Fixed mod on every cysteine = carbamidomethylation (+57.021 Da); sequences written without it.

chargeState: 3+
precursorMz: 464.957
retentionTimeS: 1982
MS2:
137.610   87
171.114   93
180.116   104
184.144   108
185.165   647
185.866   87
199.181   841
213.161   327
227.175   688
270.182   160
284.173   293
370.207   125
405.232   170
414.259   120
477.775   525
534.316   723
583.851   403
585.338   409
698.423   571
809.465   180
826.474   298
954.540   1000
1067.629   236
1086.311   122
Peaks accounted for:
284.173	y2
585.338	y5
698.423	y6
826.474	y7
954.540	y9
477.775	y9(2+)
1067.629	y10
534.316	y10(2+)
583.851	y11(2+)
227.175	b2
405.232	y7-NH3(2+)
199.181	a2
171.114	internal LG
185.165	internal LV-CO
213.161	internal LV
270.182	internal VLG
370.207	internal LGAQ
Leading candidate: ILVLGAQLSTIHK
Certainty: confident
Modified residues: none
Calculated monoisotopic mass: 1391.8500 Da
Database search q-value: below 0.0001
Source protein: Phosphate-starvation-inducible E (FEAC_03340, A0A0D8FYW1)
Protein positions: 104-116
Species: Ferrimicrobium acidiphilum
Precursor neutral mass: 1391.849 Da

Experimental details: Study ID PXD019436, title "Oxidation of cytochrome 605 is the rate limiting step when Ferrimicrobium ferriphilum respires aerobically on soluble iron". Species of origin: Ferrimicrobium acidiphilum DSM 19497. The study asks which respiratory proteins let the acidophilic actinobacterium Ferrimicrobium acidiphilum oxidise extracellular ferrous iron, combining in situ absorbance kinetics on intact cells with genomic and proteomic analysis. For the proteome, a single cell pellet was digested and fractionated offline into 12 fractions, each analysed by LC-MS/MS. Sample conditions: strain: DSM 19497; material: cells. Digestion of the proteins employed trypsin. Precursors were fragmented using HCD; instrument: Orbitrap Fusion.